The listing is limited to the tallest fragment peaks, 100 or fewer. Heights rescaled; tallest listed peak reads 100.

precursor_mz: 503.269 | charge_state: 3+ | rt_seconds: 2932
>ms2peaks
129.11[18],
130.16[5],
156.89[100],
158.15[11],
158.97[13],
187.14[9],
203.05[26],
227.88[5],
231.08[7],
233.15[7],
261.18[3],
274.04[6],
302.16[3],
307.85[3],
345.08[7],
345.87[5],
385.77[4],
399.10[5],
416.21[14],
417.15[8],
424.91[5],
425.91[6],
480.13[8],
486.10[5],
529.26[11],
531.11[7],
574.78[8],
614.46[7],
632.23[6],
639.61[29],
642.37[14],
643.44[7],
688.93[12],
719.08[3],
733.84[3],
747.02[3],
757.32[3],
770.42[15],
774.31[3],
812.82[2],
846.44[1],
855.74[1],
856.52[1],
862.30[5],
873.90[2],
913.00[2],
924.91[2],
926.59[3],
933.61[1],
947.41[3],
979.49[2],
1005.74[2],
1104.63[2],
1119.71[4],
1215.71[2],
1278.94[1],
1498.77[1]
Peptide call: MVSADAYKIIPGSR
Match confidence: very strong
Cleavages seen: 8 of 13
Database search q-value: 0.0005
Matched peaks: {"156.89": "y1-H2O", "158.15": "y1-NH3", "203.05": "a2", "231.08": "b2", "302.16": "y3-NH3", "385.77": "y7++", "399.10": "y4-NH3", "416.21": "y4", "486.10": "b5-H2O", "529.26": "y5", "639.61": "y12++", "642.37": "y6", "643.44": "y6 13C", "688.93": "y13++", "770.42": "y7", "933.61": "y8", "979.49": "b9", "1119.71": "y10"}

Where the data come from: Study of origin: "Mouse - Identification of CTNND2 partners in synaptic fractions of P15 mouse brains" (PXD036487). Sample origin: Mus musculus. The sample: strain: Swiss; material: brain synaptic membrane fraction; time: postnatal day 15. Proteins were cut into peptides with trypsin. Recorded with HCD fragmentation (instrument: Orbitrap Fusion). The fragment scans are low resolution (about ±0.5 m/z).